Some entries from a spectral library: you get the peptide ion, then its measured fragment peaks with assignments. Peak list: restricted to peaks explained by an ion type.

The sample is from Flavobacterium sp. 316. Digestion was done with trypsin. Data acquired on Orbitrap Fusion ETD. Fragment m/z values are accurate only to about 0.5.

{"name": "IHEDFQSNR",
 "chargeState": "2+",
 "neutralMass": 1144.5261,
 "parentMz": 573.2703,
 "peak_list": [
  {"mz": 158.13, "h": 7, "label": "y1-17"},
  {"mz": 175.12, "h": 16, "label": "y1"},
  {"mz": 223.23, "h": 25, "label": "a2"},
  {"mz": 251.17, "h": 72, "label": "b2"},
  {"mz": 376.25, "h": 9, "label": "y3"},
  {"mz": 380.31, "h": 12, "label": "b3"},
  {"mz": 504.34, "h": 7, "label": "y4"},
  {"mz": 516.79, "h": 59, "label": "y8^2+"},
  {"mz": 624.40, "h": 6, "label": "b5-18"},
  {"mz": 651.37, "h": 44, "label": "y5"},
  {"mz": 652.35, "h": 14, "label": "y5 iso1"},
  {"mz": 766.38, "h": 47, "label": "y6"},
  {"mz": 767.37, "h": 21, "label": "y6 iso1"},
  {"mz": 877.41, "h": 9, "label": "y7-18"},
  {"mz": 878.43, "h": 11, "label": "y7-17"},
  {"mz": 895.40, "h": 100, "label": "y7"},
  {"mz": 896.42, "h": 55, "label": "y7 iso1"}
]}
Confidence: secure, 99%

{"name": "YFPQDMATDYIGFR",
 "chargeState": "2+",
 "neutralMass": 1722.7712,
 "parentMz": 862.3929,
 "peak_list": [
  {"mz": 120.18, "h": 42, "label": "F immonium"},
  {"mz": 175.17, "h": 42, "label": "y1"},
  {"mz": 283.19, "h": 61, "label": "a2"},
  {"mz": 311.22, "h": 11, "label": "b2"},
  {"mz": 362.26, "h": 9, "label": "y3-17"},
  {"mz": 379.28, "h": 33, "label": "y3"},
  {"mz": 492.35, "h": 16, "label": "y4"},
  {"mz": 655.48, "h": 85, "label": "y5"},
  {"mz": 656.40, "h": 14, "label": "y5 iso1"},
  {"mz": 707.45, "h": 15, "label": "y12^2+"},
  {"mz": 770.41, "h": 23, "label": "y6"},
  {"mz": 771.49, "h": 9, "label": "y6 iso1"},
  {"mz": 871.48, "h": 51, "label": "y7"},
  {"mz": 872.35, "h": 23, "label": "y7 iso1"},
  {"mz": 942.49, "h": 55, "label": "y8"},
  {"mz": 943.48, "h": 32, "label": "y8 iso1"},
  {"mz": 1073.49, "h": 56, "label": "y9"},
  {"mz": 1074.53, "h": 41, "label": "y9 iso1"},
  {"mz": 1188.54, "h": 100, "label": "y10"},
  {"mz": 1189.52, "h": 57, "label": "y10 iso1"},
  {"mz": 1299.57, "h": 23, "label": "y11-17"},
  {"mz": 1300.56, "h": 14, "label": "y11-17 iso1"},
  {"mz": 1316.54, "h": 27, "label": "y11"},
  {"mz": 1317.52, "h": 19, "label": "y11 iso1"},
  {"mz": 1413.65, "h": 30, "label": "y12"},
  {"mz": 1414.62, "h": 20, "label": "y12 iso1"}
]}
Confidence: secure, 99%

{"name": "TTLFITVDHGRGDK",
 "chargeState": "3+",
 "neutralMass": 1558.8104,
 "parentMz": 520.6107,
 "peak_list": [
  {"mz": 120.22, "h": 32, "label": "F immonium"},
  {"mz": 129.15, "h": 30, "label": "y1-18"},
  {"mz": 130.11, "h": 100, "label": "y1-17"},
  {"mz": 147.12, "h": 15, "label": "y1"},
  {"mz": 175.14, "h": 77, "label": "a2"},
  {"mz": 185.08, "h": 50, "label": "b2-18"},
  {"mz": 203.15, "h": 47, "label": "b2"},
  {"mz": 298.19, "h": 31, "label": "b3-18"},
  {"mz": 335.29, "h": 19, "label": "y6^2+"},
  {"mz": 392.81, "h": 16, "label": "y7^2+"},
  {"mz": 442.36, "h": 14, "label": "y8^2+"},
  {"mz": 475.37, "h": 11, "label": "y4"},
  {"mz": 492.96, "h": 53, "label": "y9^2+"},
  {"mz": 532.31, "h": 23, "label": "y5"},
  {"mz": 540.41, "h": 14, "label": "y10-18^2+"},
  {"mz": 549.34, "h": 27, "label": "y10^2+"},
  {"mz": 623.13, "h": 42, "label": "y11^2+"},
  {"mz": 669.38, "h": 63, "label": "y6"},
  {"mz": 670.45, "h": 28, "label": "y6 iso1"},
  {"mz": 679.53, "h": 27, "label": "y12^2+"},
  {"mz": 784.38, "h": 38, "label": "y7"},
  {"mz": 785.33, "h": 15, "label": "y7 iso1"},
  {"mz": 883.44, "h": 18, "label": "y8"},
  {"mz": 884.43, "h": 12, "label": "y8 iso1"},
  {"mz": 984.49, "h": 42, "label": "y9"},
  {"mz": 985.44, "h": 27, "label": "y9 iso1"},
  {"mz": 1097.56, "h": 13, "label": "y10"},
  {"mz": 1098.50, "h": 11, "label": "y10 iso1"}
]}
Confidence: secure, 99%

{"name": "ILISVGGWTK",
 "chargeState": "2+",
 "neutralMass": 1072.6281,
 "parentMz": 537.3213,
 "peak_list": [
  {"mz": 129.10, "h": 3, "label": "y1-18"},
  {"mz": 130.10, "h": 6, "label": "y1-17"},
  {"mz": 147.14, "h": 2, "label": "y1"},
  {"mz": 159.04, "h": 10, "label": "W immonium"},
  {"mz": 199.21, "h": 100, "label": "a2"},
  {"mz": 227.17, "h": 57, "label": "b2"},
  {"mz": 230.15, "h": 4, "label": "y2-18"},
  {"mz": 248.18, "h": 19, "label": "y2"},
  {"mz": 434.23, "h": 5, "label": "y3"},
  {"mz": 548.24, "h": 30, "label": "y5"},
  {"mz": 549.32, "h": 8, "label": "y5 iso1"},
  {"mz": 647.30, "h": 19, "label": "y6"},
  {"mz": 648.32, "h": 6, "label": "y6 iso1"},
  {"mz": 734.42, "h": 41, "label": "y7"},
  {"mz": 735.44, "h": 23, "label": "y7 iso1"},
  {"mz": 829.40, "h": 5, "label": "y8-18"},
  {"mz": 847.48, "h": 48, "label": "y8"},
  {"mz": 848.42, "h": 28, "label": "y8 iso1"},
  {"mz": 960.48, "h": 15, "label": "y9"},
  {"mz": 961.59, "h": 4, "label": "y9 iso1"}
]}
Confidence: secure, 99%